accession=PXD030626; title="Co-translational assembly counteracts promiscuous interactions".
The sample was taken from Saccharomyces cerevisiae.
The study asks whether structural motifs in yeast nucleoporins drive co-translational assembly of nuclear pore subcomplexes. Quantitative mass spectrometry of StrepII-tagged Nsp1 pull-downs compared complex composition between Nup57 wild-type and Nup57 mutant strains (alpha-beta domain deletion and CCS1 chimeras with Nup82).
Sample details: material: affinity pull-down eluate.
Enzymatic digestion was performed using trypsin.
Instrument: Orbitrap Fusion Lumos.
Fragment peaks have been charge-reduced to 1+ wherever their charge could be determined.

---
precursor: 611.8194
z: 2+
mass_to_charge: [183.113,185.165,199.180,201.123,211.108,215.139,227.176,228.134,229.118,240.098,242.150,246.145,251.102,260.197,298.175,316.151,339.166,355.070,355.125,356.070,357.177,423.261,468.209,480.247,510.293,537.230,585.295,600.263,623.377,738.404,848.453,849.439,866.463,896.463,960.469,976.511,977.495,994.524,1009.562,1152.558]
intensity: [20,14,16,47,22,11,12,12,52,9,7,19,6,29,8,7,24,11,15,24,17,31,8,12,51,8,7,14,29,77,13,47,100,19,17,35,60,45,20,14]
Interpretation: (fo)-SLQQDLSYLK
Reliability: likely
Close rivals: S(fo)LQQDLSYLK (long shot)
Same sequence; the site is what is uncertain.
Protein: Nucleoporin NUP82 (NUP82, P40368) | Location: 650-659 | Measured neutral mass: 1221.624 Da
Peak assignments (first sequence): a2+ (201.123), b2-H2O+ (211.108), b2+ (229.118), internal LQ (242.150), internal SY (251.102), y2+ (260.197), internal DLS (316.151), b3-H2O+ (339.166), b3+ (357.177), y3+ (423.261), b4-NH3+ (468.209), y4+ (510.293), b5+ (600.263), y5+ (623.377), y6+ (738.404), y7-H2O+ (848.453), y7-NH3+ (849.439), y7+ (866.463), y8-H2O+ (976.511), y8-NH3+ (977.495), y8+ (994.524)